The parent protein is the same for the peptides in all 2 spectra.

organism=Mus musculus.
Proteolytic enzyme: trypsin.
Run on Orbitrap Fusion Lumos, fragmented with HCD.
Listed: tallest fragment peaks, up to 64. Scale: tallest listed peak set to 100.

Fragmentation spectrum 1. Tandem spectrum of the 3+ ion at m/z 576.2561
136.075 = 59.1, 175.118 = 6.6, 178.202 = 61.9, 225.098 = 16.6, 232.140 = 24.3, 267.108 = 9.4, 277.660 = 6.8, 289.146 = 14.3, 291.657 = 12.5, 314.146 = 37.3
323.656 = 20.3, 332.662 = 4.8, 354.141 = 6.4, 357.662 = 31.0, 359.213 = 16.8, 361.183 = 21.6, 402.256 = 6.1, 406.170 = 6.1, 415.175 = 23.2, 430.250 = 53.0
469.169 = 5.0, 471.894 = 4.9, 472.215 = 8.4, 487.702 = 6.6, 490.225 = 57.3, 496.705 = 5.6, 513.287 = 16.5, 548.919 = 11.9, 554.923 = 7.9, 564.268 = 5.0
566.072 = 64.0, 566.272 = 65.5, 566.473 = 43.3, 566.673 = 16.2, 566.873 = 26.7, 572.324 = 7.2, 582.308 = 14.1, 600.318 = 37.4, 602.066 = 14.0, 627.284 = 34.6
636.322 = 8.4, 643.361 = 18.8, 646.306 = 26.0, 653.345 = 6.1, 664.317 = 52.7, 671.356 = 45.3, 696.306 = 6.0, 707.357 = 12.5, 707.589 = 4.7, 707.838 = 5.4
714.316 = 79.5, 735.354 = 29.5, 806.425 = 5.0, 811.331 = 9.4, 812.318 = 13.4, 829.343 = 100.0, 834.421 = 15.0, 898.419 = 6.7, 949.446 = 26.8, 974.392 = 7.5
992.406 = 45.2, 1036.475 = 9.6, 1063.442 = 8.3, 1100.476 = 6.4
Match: [TMT6plex]-EAM[Oxidation]SAYN[Deamidated]SHEEGR 99%
Assigned peaks: immonium Y 136.08; y1 175.12; int SH 225.10; y2 232.14; int HE 267.11; y5 2+ 314.15; int SHE 354.14; y6 2+ 357.66; b1 359.21; y3 361.18; a2 402.26; y7-H2O 2+ 406.17; y7 2+ 415.18; b2 430.25; int N[Deamidated]SHE 469.17; y4-H2O 472.22; y8-H2O 2+ 487.70; y4 490.23; y8 2+ 496.71; b3-CH4SO 513.29; parent-CH4SO 3+ 554.92; b4-CH4SO 600.32; y5 627.28; a4 636.32; b4-H2O 646.31; b4 664.32; b5-CH4SO 671.36; y6-H2O 696.31; a5 707.36; y6 714.32; b5 735.35; y7-H2O 811.33; y7-NH3 812.32; y7 829.34; b6-CH4SO 834.42; b6 898.42; b7-CH4SO 949.45; y8-H2O 974.39; y8 992.41; b8-CH4SO 1036.48; y9 1063.44; b8 1100.48

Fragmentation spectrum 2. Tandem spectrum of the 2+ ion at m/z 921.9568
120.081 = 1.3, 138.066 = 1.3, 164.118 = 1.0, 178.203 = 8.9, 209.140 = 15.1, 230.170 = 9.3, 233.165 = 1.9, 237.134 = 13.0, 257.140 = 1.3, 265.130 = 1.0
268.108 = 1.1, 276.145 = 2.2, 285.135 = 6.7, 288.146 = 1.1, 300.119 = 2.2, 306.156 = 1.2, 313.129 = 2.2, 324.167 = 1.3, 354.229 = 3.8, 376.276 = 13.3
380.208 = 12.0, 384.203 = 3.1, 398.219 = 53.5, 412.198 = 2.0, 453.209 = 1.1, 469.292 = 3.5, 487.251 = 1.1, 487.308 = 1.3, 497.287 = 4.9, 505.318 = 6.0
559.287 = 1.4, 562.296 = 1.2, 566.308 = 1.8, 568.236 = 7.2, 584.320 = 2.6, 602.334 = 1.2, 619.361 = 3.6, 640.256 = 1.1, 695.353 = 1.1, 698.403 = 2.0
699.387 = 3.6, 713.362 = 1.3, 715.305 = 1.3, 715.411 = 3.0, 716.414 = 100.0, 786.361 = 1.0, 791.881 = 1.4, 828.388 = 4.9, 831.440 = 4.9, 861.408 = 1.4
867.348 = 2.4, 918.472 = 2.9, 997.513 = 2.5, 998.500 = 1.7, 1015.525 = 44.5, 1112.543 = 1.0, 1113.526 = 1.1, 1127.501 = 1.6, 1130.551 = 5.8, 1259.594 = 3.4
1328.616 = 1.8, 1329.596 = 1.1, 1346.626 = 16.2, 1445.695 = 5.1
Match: LFHVSEDPSDPNEK[TMT6plex] 99%
Assigned peaks: immonium F 120.08; int HV-CO 209.14; tag ion 230.17; a2 233.17; int HV 237.13; int FH-CO 257.14; int FH 285.14; int DPS 300.12; int HVS-H2O 306.16; int HVS 324.17; y1 376.28; b3-H2O 380.21; int FHV 384.20; b3 398.22; int HVSE 453.21; a4 469.29; y2-H2O 487.31; b4 497.29; y2 505.32; b5-H2O 566.31; b5 584.32; y3-NH3 602.33; y3 619.36; int PSDPNE 640.26; b6-H2O 695.35; y4-H2O 698.40; y4-NH3 699.39; b6 713.36; y4 716.41; y12 2+ 791.88; b7 828.39; y5 831.44; y6 918.47; y7-H2O 997.51; y7-NH3 998.50; y7 1015.53; y8-H2O 1112.54; y8-NH3 1113.53; b10 1127.50; y8 1130.55; y9 1259.59; y10-H2O 1328.62; y10-NH3 1329.60; y10 1346.63; y11 1445.70

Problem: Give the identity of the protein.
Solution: Glycogen debranching enzyme (Agl, F8VPN4).